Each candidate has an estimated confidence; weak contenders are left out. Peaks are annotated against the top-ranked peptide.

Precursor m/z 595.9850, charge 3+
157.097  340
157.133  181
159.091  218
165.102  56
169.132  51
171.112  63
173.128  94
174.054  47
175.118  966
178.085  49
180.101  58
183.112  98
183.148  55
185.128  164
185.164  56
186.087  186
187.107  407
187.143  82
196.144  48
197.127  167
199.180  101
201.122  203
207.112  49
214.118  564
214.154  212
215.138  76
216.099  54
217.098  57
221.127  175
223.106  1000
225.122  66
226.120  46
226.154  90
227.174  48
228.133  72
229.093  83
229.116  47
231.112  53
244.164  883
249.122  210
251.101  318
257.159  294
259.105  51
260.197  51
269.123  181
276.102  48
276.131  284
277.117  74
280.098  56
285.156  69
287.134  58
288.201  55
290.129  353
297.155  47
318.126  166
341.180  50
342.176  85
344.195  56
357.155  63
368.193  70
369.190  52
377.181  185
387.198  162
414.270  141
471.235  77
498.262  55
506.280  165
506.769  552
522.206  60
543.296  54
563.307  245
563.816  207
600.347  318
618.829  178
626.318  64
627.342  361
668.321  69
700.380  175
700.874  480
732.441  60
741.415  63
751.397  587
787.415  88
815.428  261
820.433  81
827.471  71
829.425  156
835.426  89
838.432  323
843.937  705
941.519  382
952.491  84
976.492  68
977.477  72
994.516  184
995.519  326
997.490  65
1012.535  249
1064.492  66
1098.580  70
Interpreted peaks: {"y1": 175.12, "y15^2+": 843.94, "y12^2+": 751.40, "b3": 214.12, "y8^2+": 506.77, "y11^2+": 700.87, "y10^2+": 627.34, "b2": 157.10, "a4": 257.16, "y14^2+": 815.43, "y8": 1012.54, "y9^2+": 563.31, "int GGA": 186.09, "int TFQ": 377.18, "y8-H2O": 994.52, "y10-NH3^2+": 618.83, "b13^2+": 700.38, "y3": 387.20, "y15-NH3^2+": 835.43, "b5-H2O": 368.19, "b4": 285.16, "int PMQ": 357.16, "int GGAT": 287.13, "y8-NH3^2+": 498.26, "y4": 543.30, "y3-H2O": 369.19}
Leading candidate: VGGATFQIPMQIRPDR, 99%
Mods: none; Formula: C78H128N24O22S; Precursor mass error: -1.3 ppm; Measured neutral mass: 1784.933 Da

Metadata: Cleavage enzyme: trypsin. Instrument | Q Exactive.